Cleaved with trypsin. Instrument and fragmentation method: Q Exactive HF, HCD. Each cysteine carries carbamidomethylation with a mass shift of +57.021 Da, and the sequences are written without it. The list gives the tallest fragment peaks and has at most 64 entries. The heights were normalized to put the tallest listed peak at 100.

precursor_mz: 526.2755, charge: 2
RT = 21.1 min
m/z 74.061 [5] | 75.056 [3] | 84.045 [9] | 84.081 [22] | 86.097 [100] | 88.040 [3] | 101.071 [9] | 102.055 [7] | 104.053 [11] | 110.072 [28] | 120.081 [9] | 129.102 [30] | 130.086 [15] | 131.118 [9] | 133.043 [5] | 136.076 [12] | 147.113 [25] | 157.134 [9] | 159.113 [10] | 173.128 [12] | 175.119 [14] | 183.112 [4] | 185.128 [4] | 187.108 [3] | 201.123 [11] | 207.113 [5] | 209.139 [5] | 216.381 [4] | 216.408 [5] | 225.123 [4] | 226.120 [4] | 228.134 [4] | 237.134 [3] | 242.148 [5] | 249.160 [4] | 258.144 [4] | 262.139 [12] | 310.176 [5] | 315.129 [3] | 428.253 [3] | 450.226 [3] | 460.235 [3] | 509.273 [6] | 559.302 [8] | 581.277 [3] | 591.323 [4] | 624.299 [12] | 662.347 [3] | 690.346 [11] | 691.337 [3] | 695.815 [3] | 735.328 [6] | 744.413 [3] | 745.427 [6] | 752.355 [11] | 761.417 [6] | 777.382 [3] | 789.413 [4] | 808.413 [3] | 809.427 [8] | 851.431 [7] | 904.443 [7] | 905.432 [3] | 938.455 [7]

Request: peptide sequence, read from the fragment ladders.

For the precursor at m/z 526.2755 in charge state 2+, the neutral mass is 1050.536 Da.

y series | from C-terminus | start H2O + H+ (19.018):
y1 147.113: +128.095 = K
y2 310.176: +163.063 = Y
y4 509.273: +199.097 = possibly A + Q
y5 624.299: +115.026 = D
y6 752.355: +128.056 = Q
y7 851.431: +99.076 = V
y8 938.455: +87.024 = S
Whole peptide (MH+) minus the last y ion: 113.09 = L/I

b series, read from the N-terminus, starting from a proton (1.007):
b2 201.123: +200.116 = possibly L/I + S, or T + V
b4 428.253: +227.130 = possibly A + R, or L/I + N, or Q + V
b(n) 905.432: +477.179 = a gap that this step does not resolve
MH+ - H2O - last b ion: 128.10 = K

What the steps support is LSVQD[gap 199.097]YK; they leave the rest open. L = Leu or Ile.

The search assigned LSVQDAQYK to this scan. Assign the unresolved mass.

- AQ: calculated 199.096, observed 199.097
Its calculated mass is 1050.535 Da, and the precursor gives 1050.536.

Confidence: 99%
Assigned peaks:
147.113	y1
310.176	y2
509.273	y4
624.299	y5
752.355	y6
851.431	y7
938.455	y8
201.123	b2
428.253	b4
905.432	b8
129.102	y1-H2O
130.086	y1-NH3
735.328	y6-NH3
183.112	b2-H2O
173.128	a2
159.113	internal SV-CO
187.108	internal SV
228.134	internal VQ
315.129	internal QDA
84.045	imm(Q-NH3)
84.081	imm(K-NH3)
86.097	imm(L/I)
88.040	imm(D)
101.071	imm(Q)
136.076	imm(Y)